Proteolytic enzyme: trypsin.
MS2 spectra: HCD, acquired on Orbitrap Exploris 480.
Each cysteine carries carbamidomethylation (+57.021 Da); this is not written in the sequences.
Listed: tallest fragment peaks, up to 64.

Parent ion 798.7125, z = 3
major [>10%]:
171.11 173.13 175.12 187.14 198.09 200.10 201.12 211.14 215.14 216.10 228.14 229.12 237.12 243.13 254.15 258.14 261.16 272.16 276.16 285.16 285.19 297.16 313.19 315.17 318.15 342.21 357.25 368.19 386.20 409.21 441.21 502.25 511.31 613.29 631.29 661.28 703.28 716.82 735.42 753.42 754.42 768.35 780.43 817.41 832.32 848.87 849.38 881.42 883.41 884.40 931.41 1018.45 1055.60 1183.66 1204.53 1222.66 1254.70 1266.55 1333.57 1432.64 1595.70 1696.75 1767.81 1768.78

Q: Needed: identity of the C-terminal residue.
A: It is lysine (K).

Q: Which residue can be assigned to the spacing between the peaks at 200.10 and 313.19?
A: The gap amounts to 113.09; the matching residue is leucine or isoleucine (L/I) at residue mass 113.08.

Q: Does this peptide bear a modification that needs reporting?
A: No, none.

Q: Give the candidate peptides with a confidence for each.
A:
  AAGLNTVATYVEWSYHEPEEK	99%

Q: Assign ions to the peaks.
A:
ion	m/z
internal GL	171.11
internal TV-CO	173.13
internal NT-H2O	198.09
b3	200.10
internal TV	201.12
internal NT	216.10
internal LN	228.14
internal VE	229.12
y2-H2O	258.14
y2	276.16
internal GLN	285.16
a4	285.19
internal NTV-H2O	297.16
b4	313.19
internal NTV	315.17
internal GLNT	386.20
y4	502.25
y5-H2O	613.29
y5	631.29
y11++	716.82
y6	768.35
y13++	848.87
y13++ 13C	849.38
y14++	884.40
y7	931.41
y8	1018.45
y9	1204.53
y10	1333.57
y11	1432.64
y12	1595.70
y13	1696.75
y14	1767.81

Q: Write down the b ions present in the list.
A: b3 and b4.

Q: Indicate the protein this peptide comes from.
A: Beta-galactosidase (100302607, A0A8R2R023), residues 90 to 110; number of other genes with the same peptide: 1.

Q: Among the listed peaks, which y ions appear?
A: y2, y4, y5, y6, y7, y8, y9, y10, y11, y12, y13 and y14.

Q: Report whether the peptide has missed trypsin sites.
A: No site was missed.